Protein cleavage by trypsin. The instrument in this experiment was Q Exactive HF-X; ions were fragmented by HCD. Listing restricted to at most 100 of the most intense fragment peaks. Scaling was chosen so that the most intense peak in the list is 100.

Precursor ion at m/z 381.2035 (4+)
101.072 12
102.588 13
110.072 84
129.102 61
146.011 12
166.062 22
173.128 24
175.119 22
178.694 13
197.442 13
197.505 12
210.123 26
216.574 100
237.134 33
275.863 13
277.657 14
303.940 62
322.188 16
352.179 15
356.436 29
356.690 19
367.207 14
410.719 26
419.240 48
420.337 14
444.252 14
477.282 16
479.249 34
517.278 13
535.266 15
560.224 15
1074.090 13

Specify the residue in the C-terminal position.
Arginine, symbol R.

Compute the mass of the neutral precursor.
1520.785 Da, the result of (m/z minus 1.00728) times 4.

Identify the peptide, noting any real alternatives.
VHSLQHSGEKPFR, 0.99

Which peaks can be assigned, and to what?
Q immonium 101.072; H immonium 110.072; y1 175.119; y3^2+ 210.123; b2 237.134; y2 322.188; y12^4+ 356.436; y12^4+ isotope 356.690; y6^2+ 367.207; y7^2+ 410.719; y3 419.240; y8^2+ 479.249